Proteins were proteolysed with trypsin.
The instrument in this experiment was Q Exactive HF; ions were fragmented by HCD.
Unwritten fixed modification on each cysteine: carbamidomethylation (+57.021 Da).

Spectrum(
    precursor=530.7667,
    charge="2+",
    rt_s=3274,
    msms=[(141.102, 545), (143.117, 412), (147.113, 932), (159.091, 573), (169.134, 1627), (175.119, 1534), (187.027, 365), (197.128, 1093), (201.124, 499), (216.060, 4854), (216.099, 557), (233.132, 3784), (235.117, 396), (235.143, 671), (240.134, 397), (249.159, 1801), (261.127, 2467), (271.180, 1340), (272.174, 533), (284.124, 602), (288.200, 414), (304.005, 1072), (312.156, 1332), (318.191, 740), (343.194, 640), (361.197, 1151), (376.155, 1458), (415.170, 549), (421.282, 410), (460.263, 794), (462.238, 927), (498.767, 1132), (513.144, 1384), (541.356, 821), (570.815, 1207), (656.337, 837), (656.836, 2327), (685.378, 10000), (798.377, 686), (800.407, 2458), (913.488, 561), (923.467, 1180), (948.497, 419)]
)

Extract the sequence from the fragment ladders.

The precursor is at m/z 530.7667, its charge is 2+, and its neutral mass is 1059.519 Da.

With water plus a proton (19.018) as the starting point, the y ladder from the C-terminus reads:
y1 175.119: +156.101 = R
y2 361.197: +186.078 = W
y3 460.263: +99.066 = V
y5 685.378: +225.115 = maybe P + Q; order not shown
y6 800.407: +115.029 = D
y7 913.488: +113.081 = L/I
Remaining mass between the last y ion and MH+: 147.04 = M(+15.99)

b ladder, starting at 1.007 for a proton, read from the N-terminus:
b2 261.127: +260.120 = maybe L/I + M(+15.99), or P + Y; order not shown
b3 376.155: +115.028 = D

From these steps alone: M(ox)LD[gap 225.115]VWR. I and L are not distinguished.

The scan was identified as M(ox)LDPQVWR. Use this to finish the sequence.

225.115 = PQ (calculated 225.111)
The whole peptide comes to 1059.517 Da, against 1059.519 measured.

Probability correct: 99%
Ion assignments: 159.091 is W immonium, 175.119 is y1, 197.128 is b2-CH4SO, 233.132 is a2, 261.127 is b2, 312.156 is b3-CH4SO, 343.194 is y5++, 361.197 is y2, 376.155 is b3, 460.263 is y3, 498.767 is precursor-CH4SO++, 685.378 is y5, 800.407 is y6, 913.488 is y7